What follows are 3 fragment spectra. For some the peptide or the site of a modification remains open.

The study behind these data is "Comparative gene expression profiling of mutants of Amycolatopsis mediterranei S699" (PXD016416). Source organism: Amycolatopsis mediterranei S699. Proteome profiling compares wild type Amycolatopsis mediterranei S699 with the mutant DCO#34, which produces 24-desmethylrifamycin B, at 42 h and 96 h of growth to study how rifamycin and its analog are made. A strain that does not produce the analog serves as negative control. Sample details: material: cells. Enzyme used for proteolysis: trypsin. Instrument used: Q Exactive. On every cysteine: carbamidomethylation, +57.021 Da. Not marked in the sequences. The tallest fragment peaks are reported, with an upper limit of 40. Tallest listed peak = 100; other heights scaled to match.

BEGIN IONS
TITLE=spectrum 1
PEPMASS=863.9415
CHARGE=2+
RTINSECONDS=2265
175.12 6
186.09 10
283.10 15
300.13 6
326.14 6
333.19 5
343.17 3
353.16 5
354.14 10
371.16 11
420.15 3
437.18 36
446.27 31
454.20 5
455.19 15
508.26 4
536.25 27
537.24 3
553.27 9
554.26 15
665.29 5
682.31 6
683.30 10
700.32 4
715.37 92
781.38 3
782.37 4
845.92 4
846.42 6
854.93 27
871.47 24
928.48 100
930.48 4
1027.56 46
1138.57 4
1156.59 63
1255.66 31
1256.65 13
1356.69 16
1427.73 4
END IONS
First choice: QGNATVEVGGVPGDISAR [high, 99%]
Chemical formula: C71H119N23O27
Observed mass: 1725.868 Da
Fragment matches: [(175.12, "y1"), (333.19, "y3"), (446.27, "y4"), (715.37, "y7"), (871.47, "y9"), (928.48, "y10"), (1027.56, "y11"), (1156.59, "y12"), (1255.66, "y13"), (1356.69, "y14"), (1427.73, "y15"), (186.09, "b2"), (300.13, "b3"), (371.16, "b4"), (700.32, "b7"), (1138.57, "y12-H2O"), (283.10, "b3-NH3"), (353.16, "b4-H2O"), (354.14, "b4-NH3"), (454.20, "b5-H2O"), (455.19, "b5-NH3"), (553.27, "b6-H2O"), (554.26, "b6-NH3"), (682.31, "b7-H2O"), (683.30, "b7-NH3"), (781.38, "b8-H2O"), (782.37, "b8-NH3"), (854.93, "prec-H2O 2+")]

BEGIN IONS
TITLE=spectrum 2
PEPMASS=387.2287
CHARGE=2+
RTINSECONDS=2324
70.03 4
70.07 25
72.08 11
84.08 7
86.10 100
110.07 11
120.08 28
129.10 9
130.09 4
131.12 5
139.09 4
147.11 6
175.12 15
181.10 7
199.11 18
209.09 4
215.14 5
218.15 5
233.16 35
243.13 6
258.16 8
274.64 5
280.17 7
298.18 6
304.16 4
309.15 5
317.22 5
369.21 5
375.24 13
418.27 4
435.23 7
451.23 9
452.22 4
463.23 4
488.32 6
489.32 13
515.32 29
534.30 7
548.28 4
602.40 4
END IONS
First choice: GDLLVTR [medium, 70%]
Observed mass: 772.443 Da
Fragment matches: [(175.12, "y1"), (375.24, "y3"), (488.32, "y4"), (72.08, "Imm-V"), (86.10, "Imm-L/I")]

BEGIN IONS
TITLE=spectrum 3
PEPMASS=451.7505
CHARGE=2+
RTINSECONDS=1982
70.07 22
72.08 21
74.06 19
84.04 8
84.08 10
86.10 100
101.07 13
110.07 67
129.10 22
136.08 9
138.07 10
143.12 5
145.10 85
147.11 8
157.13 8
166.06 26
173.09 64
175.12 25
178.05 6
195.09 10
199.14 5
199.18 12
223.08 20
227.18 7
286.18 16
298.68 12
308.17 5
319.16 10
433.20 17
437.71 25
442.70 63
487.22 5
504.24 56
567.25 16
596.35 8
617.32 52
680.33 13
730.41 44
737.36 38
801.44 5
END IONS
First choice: TALLANGDK [high, 99%]
Chemical formula: C38H67N11O14
Observed mass: 901.486 Da
Fragment matches: [(147.11, "y1"), (319.16, "y3"), (433.20, "y4"), (504.24, "y5"), (617.32, "y6"), (730.41, "y7"), (801.44, "y8"), (173.09, "b2"), (286.18, "b3"), (129.10, "y1-H2O"), (487.22, "y5-NH3"), (74.06, "a1"), (145.10, "a2"), (199.18, "internal LL-CO"), (227.18, "internal LL"), (84.08, "Imm-K-NH3"), (86.10, "Imm-L/I")]